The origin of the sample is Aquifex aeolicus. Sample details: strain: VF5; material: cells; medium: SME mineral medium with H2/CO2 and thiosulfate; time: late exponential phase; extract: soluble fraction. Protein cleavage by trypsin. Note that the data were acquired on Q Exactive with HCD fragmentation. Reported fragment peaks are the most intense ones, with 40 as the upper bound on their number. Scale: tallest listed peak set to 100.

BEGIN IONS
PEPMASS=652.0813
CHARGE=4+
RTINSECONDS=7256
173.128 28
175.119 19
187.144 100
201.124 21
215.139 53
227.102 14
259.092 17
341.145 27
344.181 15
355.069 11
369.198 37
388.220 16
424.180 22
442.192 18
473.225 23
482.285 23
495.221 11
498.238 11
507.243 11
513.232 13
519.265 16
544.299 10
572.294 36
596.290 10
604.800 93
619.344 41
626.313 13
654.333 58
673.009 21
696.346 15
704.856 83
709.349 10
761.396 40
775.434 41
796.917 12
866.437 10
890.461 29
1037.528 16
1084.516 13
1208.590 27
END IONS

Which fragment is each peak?
y1 +R at 175.119, y3 +GH at 369.198, y4 +L at 482.285, y5 +H at 619.344, y7 +GV at 775.434, y7^2 at 388.220, y8 +D at 890.461, y9 +F at 1037.528, y9^2 at 519.265, y11 +GN at 1208.590, y11^2 at 604.800, y12^2 +V at 654.333, y13^2 +T at 704.856, y14^2 +I at 761.396, y15^2 +A at 796.917, b2 +TL at 215.139, b3 +E at 344.181, b4 +E at 473.225, b5 +V at 572.294, b10 at 1084.516, y11-17^2 at 596.290, y13-17^2 at 696.346, a2 at 187.144, a5 at 544.299, int. TV-28 at 173.128, int. TV at 201.124, int. PE at 227.102, int. EE at 259.092, int. PEN at 341.145, int. PENT at 442.192, int. PENTA at 513.232, int. PENTAI at 626.313

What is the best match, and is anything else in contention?
TLEEVPENTAITVGNFDGVHLGHR
Posterior probability: 0.99